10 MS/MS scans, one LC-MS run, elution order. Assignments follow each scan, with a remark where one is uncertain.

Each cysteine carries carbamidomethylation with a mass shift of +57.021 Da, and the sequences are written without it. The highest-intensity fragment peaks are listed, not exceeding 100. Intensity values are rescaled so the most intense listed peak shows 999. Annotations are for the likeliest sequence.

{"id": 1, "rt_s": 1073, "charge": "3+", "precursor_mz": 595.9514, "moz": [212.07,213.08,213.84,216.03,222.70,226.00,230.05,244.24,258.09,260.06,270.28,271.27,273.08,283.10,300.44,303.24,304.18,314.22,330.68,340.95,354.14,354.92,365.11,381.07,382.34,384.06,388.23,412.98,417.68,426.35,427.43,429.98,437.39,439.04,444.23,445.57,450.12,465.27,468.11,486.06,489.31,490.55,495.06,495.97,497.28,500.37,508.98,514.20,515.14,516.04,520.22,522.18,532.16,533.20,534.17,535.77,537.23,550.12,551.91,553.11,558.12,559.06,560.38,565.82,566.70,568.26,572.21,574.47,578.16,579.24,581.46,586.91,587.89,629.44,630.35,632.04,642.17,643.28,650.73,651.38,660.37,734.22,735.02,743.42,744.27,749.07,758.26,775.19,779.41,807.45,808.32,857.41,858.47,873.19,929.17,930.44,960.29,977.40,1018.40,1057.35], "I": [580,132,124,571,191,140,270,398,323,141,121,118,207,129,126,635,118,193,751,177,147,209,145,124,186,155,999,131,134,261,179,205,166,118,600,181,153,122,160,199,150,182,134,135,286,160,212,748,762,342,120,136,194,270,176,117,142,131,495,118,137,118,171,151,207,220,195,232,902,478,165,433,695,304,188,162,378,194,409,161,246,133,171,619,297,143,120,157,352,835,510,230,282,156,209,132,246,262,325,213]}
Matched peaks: 303.24 = y2 +KR | 515.14 = y4 +PN[+0.9840] | 858.47 = y7 +EVD | 586.91 = y10²⁺ +DQA | 650.73 = y11²⁺ +Q | 743.42 = y13²⁺ +GQ | 807.45 = y15²⁺ +GA | 230.05 = b3 +ATG | 857.41 = b9 | 212.07 = b3-H2O | 283.10 = b4-H2O | 365.11 = b8²⁺ or y6²⁺ | 1057.35 = b11 or y9 | 516.04 = y4 iso1
Assignment: ATGAGQQDQAEVDPN[+0.9840]KR (prob. 95%)
Neutral mass: 1784.832 Da

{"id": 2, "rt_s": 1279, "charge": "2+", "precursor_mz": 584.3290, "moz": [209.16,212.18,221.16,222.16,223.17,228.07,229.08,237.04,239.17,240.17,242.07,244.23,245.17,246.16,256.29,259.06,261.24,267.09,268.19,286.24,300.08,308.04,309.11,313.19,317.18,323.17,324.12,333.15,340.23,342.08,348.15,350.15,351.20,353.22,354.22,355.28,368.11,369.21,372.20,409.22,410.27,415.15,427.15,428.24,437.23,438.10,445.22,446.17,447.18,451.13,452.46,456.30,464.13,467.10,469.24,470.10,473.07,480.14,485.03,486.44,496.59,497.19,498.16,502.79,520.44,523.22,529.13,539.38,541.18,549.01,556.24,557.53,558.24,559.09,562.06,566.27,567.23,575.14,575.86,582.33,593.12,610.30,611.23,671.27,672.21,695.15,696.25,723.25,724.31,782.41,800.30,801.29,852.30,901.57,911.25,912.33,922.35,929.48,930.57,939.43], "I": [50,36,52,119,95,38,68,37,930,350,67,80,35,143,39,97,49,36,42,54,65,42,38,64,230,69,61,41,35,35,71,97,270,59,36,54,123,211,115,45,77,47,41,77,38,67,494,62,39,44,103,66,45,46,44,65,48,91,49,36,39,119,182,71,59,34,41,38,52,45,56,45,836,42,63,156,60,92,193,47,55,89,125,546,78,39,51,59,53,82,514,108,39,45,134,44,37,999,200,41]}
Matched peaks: no assignments
Assignment: no reliable match
Neutral mass: 1166.643 Da

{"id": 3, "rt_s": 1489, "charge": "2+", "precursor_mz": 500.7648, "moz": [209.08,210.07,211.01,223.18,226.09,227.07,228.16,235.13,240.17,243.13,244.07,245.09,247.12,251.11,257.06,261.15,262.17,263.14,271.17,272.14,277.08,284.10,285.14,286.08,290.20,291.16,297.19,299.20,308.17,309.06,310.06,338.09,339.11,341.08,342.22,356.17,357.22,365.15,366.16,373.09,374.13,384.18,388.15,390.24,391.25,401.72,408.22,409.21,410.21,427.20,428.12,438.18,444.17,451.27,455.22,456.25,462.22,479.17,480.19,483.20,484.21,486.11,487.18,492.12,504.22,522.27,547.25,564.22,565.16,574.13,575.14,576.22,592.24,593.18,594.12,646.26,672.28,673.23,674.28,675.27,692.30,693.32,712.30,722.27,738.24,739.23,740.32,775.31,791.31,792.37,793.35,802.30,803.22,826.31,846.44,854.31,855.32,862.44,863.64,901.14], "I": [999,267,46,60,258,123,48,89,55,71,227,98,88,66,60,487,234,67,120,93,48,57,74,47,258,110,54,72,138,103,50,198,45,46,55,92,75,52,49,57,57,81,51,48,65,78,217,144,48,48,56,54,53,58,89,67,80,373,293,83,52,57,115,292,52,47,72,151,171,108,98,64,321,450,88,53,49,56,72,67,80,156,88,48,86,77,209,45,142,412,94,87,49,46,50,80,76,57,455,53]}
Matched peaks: 261.15 = y2 +NK | 408.22 = y3 +F | 693.32 = y6 +GN[+0.9840]I | 792.37 = y7 +V | 863.64 = y8 +A | 209.08 = b2 +HA | 308.17 = b3 +V | 365.15 = b4 +G | 593.18 = b6 +N[+0.9840]I | 740.32 = b7 +F | 854.31 = b8 +N | 243.13 = y2-H2O | 244.07 = y2-NH3 | 390.24 = y3-H2O | 504.22 = y4-NH3 | 846.44 = y8-NH3 | 290.20 = b3-H2O | 462.22 = b5-H2O | 722.27 = b7-H2O | 594.12 = b6 iso1 | 793.35 = y7 iso1
Assignment: HAVGN[+0.9840]IFNK (prob. 70%) / HAVGNIFN[+0.9840]K (prob. 10%)
Neutral mass: 999.515 Da

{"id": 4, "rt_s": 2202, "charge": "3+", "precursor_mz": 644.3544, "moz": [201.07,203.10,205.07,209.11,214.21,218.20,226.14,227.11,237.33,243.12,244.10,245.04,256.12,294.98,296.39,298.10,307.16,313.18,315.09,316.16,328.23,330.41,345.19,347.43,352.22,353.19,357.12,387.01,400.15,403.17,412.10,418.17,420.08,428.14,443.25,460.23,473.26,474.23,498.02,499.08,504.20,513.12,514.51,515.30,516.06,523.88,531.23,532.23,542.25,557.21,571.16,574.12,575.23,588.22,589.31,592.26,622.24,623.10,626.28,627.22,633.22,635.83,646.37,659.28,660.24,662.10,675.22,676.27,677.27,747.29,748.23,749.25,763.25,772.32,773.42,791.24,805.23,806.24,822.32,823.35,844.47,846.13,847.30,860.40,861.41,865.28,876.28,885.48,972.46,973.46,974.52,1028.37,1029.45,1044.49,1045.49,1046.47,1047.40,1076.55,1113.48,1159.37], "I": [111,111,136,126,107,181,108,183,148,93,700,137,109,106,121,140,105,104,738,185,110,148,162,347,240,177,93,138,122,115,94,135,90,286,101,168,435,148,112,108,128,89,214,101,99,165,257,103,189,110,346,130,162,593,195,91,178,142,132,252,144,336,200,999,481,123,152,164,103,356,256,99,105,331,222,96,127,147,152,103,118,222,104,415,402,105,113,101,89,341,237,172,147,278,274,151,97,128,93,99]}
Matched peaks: 473.26 = y4 | 588.22 = y5 +N[+0.9840] | 659.28 = y6 +A | 772.32 = y7 +I | 885.48 = y8 +L | 972.46 = y9 +S | 203.10 = b2 +TT | 403.17 = b4 +AE | 531.23 = b5 +K | 523.88 = b10²⁺ | 513.12 = b5-H2O | 747.29 = a7 | 474.23 = y4 iso1 | 532.23 = b5 iso1 | 589.31 = y5 iso1 | 660.24 = y6 iso1
Assignment: TTAEKDEALSLIAN[+0.9840]GLRK (prob. 95%)
Neutral mass: 1930.041 Da

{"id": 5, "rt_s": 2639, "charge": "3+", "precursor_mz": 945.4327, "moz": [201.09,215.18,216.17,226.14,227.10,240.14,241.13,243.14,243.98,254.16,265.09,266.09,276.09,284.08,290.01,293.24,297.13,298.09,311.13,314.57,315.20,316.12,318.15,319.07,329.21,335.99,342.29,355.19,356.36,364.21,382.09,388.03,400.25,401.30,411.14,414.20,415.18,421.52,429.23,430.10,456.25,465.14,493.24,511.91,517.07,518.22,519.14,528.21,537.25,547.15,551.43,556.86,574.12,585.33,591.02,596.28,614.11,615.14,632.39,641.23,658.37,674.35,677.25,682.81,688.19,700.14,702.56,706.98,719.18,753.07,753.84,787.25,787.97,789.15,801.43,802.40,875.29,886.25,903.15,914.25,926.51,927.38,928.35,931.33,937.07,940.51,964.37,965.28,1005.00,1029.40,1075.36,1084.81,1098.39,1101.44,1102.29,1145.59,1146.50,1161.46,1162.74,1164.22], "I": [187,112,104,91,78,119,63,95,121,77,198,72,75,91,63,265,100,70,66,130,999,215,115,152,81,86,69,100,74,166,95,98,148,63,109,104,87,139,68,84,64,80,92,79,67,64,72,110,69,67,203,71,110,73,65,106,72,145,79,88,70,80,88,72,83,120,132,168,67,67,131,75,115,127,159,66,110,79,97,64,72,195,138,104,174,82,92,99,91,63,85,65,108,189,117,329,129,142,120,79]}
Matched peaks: 315.20 = y3 +PAK | 414.20 = y4 +V | 528.21 = y5 +N | 801.43 = y7 +CL | 964.37 = y8 +Y | 1101.44 = y9 +H | 551.43 = y9²⁺ | 674.35 = y11²⁺ +FV | 753.84 = y13²⁺ +TG | 201.09 = b2 +SL | 364.21 = b3 +Y | 493.24 = b4 +E | 802.40 = y7 iso1 | 1102.29 = y9 iso1
Assignment: SLYEQNGYEEDTGFVHYCLNVPAK selected as M+1 (prob. 85%) / SLYEQN[+0.9840]GYEEDTGFVHYCLNVPAK (prob. 15%)
Neutral mass: 2833.276 Da (M+1 peak)

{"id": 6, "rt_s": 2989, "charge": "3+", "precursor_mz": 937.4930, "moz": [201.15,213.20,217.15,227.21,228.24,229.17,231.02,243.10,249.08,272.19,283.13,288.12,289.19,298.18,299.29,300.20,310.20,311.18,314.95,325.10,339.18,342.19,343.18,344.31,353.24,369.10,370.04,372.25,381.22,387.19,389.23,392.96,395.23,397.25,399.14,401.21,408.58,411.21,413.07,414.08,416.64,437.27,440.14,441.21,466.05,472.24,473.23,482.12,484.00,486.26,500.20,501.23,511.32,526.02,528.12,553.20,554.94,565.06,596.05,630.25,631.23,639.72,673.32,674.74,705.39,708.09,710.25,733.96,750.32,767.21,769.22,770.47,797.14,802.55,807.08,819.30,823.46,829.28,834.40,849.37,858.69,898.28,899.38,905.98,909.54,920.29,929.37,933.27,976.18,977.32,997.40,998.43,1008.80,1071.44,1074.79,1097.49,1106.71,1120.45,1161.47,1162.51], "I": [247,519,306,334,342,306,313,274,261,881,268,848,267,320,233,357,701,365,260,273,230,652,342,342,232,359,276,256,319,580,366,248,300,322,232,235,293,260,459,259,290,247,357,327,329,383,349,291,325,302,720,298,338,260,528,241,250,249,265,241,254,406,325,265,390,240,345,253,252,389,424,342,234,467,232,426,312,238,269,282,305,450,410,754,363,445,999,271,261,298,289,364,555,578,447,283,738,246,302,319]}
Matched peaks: 395.23 = y3 +FTK | 466.05 = y4 +A | 1120.45 = y9 | 213.20 = b2 +LV | 300.20 = b3 +S | 500.20 = b5 +EA | 909.54 = b20²⁺ | 411.21 = b4-H2O | 272.19 = a3 | 401.21 = a4 | 501.23 = b5 iso1
Assignment: LVSEAVPVPVIASGGAGNAQHM[+15.9949]LEAFTK selected as M+1 (prob. 65%) / LVSEAVPVPVIASGGAGN[+0.9840]AQHM[+15.9949]LEAFTK (prob. 5%)
Neutral mass: 2809.457 Da (M+1 peak)

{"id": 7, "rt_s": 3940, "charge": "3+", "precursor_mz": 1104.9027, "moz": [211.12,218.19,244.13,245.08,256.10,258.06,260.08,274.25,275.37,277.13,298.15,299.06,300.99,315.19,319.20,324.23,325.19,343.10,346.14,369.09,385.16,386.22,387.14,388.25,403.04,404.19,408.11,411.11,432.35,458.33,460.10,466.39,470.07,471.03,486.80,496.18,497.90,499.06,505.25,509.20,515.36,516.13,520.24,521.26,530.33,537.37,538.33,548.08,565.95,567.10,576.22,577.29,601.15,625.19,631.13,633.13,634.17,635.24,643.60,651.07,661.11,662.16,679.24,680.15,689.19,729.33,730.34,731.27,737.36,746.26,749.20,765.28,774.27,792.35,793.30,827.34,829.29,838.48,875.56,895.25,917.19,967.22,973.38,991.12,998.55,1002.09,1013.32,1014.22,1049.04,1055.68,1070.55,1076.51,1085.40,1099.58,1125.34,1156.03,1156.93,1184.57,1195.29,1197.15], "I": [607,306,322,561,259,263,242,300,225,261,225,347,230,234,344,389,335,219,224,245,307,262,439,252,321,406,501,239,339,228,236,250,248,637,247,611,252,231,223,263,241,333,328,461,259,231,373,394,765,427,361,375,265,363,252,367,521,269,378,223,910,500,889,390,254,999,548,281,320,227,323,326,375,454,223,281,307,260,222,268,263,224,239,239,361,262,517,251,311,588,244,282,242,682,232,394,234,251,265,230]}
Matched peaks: 404.19 = y3 +EKK | 260.08 = y4²⁺ +D | 576.22 = y5 +G | 689.19 = y6 +I | 633.13 = y18³⁺ | 1013.32 = y20²⁺ +GA | 1070.55 = y21²⁺ +D | 1156.03 = y23²⁺ +IG | 274.25 = b3 +GTD | 403.04 = b4 +E | 679.24 = b6 +YI | 792.35 = b7 +I | 973.38 = b20²⁺ | 258.06 = y2-NH3 | 256.10 = b3-H2O | 680.15 = b6 iso1 | 793.30 = b7 iso1
Assignment: GTDEYIIPIIGDGALTGGMALEALNHIGDEKK selected as M+1 (prob. 45%) / GTDEYIIPIIGDGALTGGMALEALN[+0.9840]HIGDEKK (prob. 40%)
Neutral mass: 3311.686 Da (M+1 peak)

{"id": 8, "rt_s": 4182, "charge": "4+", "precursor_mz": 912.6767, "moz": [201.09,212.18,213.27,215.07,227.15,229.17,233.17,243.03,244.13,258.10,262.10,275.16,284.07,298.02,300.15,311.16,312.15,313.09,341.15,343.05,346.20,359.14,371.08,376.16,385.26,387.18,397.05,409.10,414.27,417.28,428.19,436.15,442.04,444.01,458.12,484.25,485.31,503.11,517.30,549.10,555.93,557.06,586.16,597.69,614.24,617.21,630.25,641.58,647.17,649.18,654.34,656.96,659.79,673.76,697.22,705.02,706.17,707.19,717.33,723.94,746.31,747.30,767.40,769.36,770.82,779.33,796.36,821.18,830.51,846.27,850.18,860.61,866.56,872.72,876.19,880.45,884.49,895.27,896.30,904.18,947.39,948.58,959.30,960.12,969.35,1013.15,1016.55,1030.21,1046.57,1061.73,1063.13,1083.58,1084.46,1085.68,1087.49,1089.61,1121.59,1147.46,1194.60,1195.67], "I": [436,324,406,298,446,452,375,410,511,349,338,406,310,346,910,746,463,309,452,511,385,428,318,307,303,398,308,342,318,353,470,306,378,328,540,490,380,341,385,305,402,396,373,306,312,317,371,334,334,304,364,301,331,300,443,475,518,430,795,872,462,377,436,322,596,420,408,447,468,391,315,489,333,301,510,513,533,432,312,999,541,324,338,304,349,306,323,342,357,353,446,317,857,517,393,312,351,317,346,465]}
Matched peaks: 387.18 = y3 +VIR | 458.12 = y4 +A | 586.16 = y5 +Q | 717.33 = y6 +M | 846.27 = y7 +E | 947.39 = y8 +T | 884.49 = y16²⁺ | 948.58 = y8 iso1
Assignment: TFGFEQEDEELPVNMISFSPGVMDTEMQAVIR selected as M+1 (prob. 85%)
Neutral mass: 3646.678 Da (M+1 peak)

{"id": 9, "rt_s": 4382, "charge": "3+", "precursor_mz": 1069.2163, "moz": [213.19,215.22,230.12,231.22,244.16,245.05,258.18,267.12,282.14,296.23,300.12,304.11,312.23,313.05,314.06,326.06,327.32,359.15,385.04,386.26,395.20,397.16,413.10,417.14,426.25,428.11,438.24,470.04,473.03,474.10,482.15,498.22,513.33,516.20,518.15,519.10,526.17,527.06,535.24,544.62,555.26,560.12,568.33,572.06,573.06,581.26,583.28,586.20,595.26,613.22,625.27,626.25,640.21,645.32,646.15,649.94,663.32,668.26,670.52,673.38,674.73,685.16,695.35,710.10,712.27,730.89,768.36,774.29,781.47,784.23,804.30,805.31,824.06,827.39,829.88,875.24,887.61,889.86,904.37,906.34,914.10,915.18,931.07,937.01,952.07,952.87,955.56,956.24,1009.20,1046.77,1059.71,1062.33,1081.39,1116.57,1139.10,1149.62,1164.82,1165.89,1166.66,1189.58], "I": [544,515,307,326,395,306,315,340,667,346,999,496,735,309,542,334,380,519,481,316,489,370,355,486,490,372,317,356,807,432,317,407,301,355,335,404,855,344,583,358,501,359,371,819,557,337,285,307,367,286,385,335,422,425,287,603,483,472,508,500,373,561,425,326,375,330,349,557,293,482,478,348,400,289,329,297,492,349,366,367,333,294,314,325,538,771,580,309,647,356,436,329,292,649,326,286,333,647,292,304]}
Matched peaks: 244.16 = y2 +PK | 535.24 = y5 +SGF | 955.56 = y8 +YKE | 952.07 = y17²⁺ | 1009.20 = y18²⁺ +N | 1059.71 = y19²⁺ +T | 1165.89 = y21²⁺ +VL | 663.32 = b6 | 875.24 = b8 +IV
Assignment: YSPDSIIVVLTNPVDAMTYAVYKESGFPK selected as M+1 (prob. 65%) / YSPDSIIVVLTN[+0.9840]PVDAMTYAVYKESGFPK (prob. 5%)
Neutral mass: 3204.627 Da (M+1 peak)

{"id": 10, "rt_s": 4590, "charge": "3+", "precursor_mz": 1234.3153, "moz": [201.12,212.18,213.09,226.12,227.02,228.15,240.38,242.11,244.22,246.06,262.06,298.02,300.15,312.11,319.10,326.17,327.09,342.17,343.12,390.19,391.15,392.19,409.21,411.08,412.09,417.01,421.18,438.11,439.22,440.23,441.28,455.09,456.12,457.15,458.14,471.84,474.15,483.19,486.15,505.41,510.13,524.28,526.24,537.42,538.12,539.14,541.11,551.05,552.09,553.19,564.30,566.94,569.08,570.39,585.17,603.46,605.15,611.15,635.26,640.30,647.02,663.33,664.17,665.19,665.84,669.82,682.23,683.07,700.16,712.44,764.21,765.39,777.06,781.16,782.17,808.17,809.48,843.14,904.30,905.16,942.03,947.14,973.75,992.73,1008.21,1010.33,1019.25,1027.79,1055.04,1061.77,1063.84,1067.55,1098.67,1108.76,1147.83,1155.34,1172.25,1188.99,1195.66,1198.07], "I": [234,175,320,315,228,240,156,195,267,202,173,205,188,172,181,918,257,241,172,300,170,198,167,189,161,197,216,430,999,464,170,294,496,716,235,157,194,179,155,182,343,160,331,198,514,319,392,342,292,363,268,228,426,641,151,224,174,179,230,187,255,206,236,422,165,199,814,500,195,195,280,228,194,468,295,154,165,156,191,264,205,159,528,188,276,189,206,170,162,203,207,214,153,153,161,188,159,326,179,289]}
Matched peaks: 246.06 = y2 +AR | 457.15 = y4 +PN | 570.39 = y5 +I | 1010.33 = y9 | 1055.04 = y18²⁺ | 456.12 = b4 | 569.08 = b5 +L | 682.23 = b6 +I | 781.16 = b7 +V | 439.22 = y4-H2O | 438.11 = b4-H2O | 458.14 = y4 iso1 | 782.17 = b7 iso1
Assignment: ENPDLIVPEVEAIATDELLKLEEEGFHVIPNAR selected as M+1 (prob. 90%)
Neutral mass: 3699.924 Da (M+1 peak)

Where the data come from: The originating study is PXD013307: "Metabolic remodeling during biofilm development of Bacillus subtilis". The sample was prepared from Bacillus subtilis subsp. subtilis NCIB 3610 = ATCC 6051 = DSM 10. Conditions of this sample: strain: NCIB 3610; material: pellicle biofilm cells; time: 28 h. Digest: trypsin. Acquired with HCD fragmentation. Expect fragment mass errors of up to 0.5 m/z.